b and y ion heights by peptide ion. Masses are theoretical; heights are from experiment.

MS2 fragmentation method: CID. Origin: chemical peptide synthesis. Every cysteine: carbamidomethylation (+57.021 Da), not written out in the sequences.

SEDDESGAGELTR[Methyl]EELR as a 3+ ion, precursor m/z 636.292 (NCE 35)
217.082   500 <b2+> / 332.109   200 <b3+> / 447.136   200 <b4+> / 465.772   200 <y7++> / 530.293   200 <y8++>
558.804   700 <y9++> / 576.178   300 <b5+> / 594.323   400 <y10++> / 622.833   1300 <y11++> / 663.210   200 <b6+>
666.349   1700 <y12++> / 730.871   1200 <y13++> / 788.384   1100 <y14++> / 791.269   100 <b8+> / 845.898   10000 <y15++>
910.419   100 <y16++>

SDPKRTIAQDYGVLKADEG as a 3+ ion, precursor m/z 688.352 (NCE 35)
320.109   588 <y3+> / 476.243   588 <y9++> / 499.275   1176 <b9++> / 519.241   2940 <y5+> / 556.788   5879 <b10++>
584.315   1176 <b5+> / 632.325   6468 <y6+> / 633.304   2353 <y12++> / 638.320   2940 <b11++> / 716.365   3528 <b13++>
731.393   1764 <y7+> / 772.907   4706 <b14++> / 788.415   10000 <y8+> / 798.447   1176 <b7+> / 818.420   1176 <y15++>
836.954   1764 <b15++> / 869.484   1176 <b8+> / 872.473   2353 <b16++> / 929.987   2353 <b17++> / 930.994   4706 <y17++>
951.478   5294 <y9+> / 997.543   588 <b9+> / 1066.505   2353 <y10+>

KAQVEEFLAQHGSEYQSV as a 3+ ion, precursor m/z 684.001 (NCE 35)
205.118   300 <y2+> / 333.177   300 <y3+> / 473.256   100 <b8++> / 496.240   500 <y4+> / 553.249   200 <y10++>
572.803   100 <b10++> / 609.791   200 <y11++> / 625.283   700 <y5+> / 641.333   500 <b11++> / 669.844   400 <b12++>
713.360   1100 <b13++> / 769.336   300 <y7+> / 777.881   3601 <b14++> / 832.420   100 <b7+> / 859.413   3799 <b15++>
861.902   400 <y15++> / 906.395   200 <y8+> / 923.442   10000 <b16++> / 925.931   800 <y16++> / 945.504   100 <b8+>
961.450   100 <y17++> / 966.958   2400 <b17++>

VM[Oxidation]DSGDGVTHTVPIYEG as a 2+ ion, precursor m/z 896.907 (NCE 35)
368.145   1000 <y3+> / 578.282   5698 <y5+> / 621.218   300 <b6+> / 656.796   100 <b13++> / 677.350   200 <y6+>
713.338   600 <b14++> / 777.308   400 <b8+> / 778.398   100 <y7+> / 794.869   2200 <b15++> / 859.391   3000 <b16++>
878.356   200 <b9+> / 915.457   200 <y8+> / 1015.415   200 <b10+> / 1016.505   600 <y9+> / 1116.463   500 <b11+>
1172.595   500 <y11+> / 1215.531   10000 <b12+> / 1344.643   200 <y13+> / 1425.668   2100 <b14+> / 1431.675   200 <y14+>
1546.702   300 <y15+> / 1588.731   200 <b15+>

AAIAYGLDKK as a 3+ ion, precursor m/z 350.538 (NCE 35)
138.108   100 <y2++> / 143.081   800 <b2+> / 147.113   100 <y1+> / 256.166   100 <b3+> / 275.208   300 <y2+>
327.203   200 <b4+> / 362.205   300 <y6++> / 397.724   1801 <y7++> / 454.266   10000 <y8++> / 489.785   1600 <y9++>
490.266   700 <b5+>

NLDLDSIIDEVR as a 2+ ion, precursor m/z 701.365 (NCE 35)
228.134   3301 <b2+> / 343.161   1200 <b3+> / 456.245   5000 <b4+> / 473.746   100 <y8++> / 518.257   300 <y4+>
571.272   2700 <b5+> / 587.801   8901 <y10++> / 631.341   500 <y5+> / 644.343   2100 <y11++> / 658.304   200 <b6+>
831.457   4199 <y7+> / 884.472   3201 <b8+> / 946.484   8101 <y8+> / 1174.595   10000 <y10+> / 1227.610   1200 <b11+>

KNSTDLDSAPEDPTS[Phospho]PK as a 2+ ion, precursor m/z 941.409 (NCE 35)
411.164   300 <y3+> / 466.720   2700 <b9++> / 475.697   100 <y8++> / 511.216   2100 <y9++> / 512.212   600 <y4+>
546.252   2100 <b5+> / 554.732   200 <y10++> / 579.767   100 <b11++> / 609.264   8999 <y5+> / 612.245   200 <y11++>
659.336   1400 <b6+> / 685.807   400 <b13++> / 724.291   2700 <y6+> / 726.301   100 <y13++> / 736.331   300 <b14++>
774.363   5601 <b7+> / 776.824   600 <y14++> / 819.830   500 <b15++> / 853.334   800 <y7+> / 861.395   2500 <b8+>
868.357   500 <b16++> / 877.362   3301 <y16++> / 932.432   8398 <b9+> / 950.387   4399 <y8+> / 1021.424   900 <y9+>
1029.485   200 <b10+> / 1108.456   4500 <y10+> / 1158.527   2200 <b11+> / 1223.483   1899 <y11+> / 1273.554   10000 <b12+>
1336.567   1899 <y12+> / 1451.594   500 <y13+> / 1471.655   300 <b14+> / 1552.641   200 <y14+> / 1639.673   800 <y15+>
1753.716   200 <y16+>

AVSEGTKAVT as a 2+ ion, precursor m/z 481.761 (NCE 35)
171.113   1300 <b2+> / 219.134   600 <y2+> / 258.145   400 <b3+> / 290.171   100 <y3+> / 372.698   1300 <b8++>
387.187   700 <b4+> / 396.709   2800 <y8++> / 418.266   500 <y4+> / 422.232   5898 <b9++> / 444.209   300 <b5+>
446.243   900 <y9++> / 519.314   500 <y5+> / 545.257   500 <b6+> / 576.335   2200 <y6+> / 673.352   900 <b7+>
705.378   700 <y7+> / 744.389   3799 <b8+> / 792.410   5000 <y8+> / 843.457   10000 <b9+>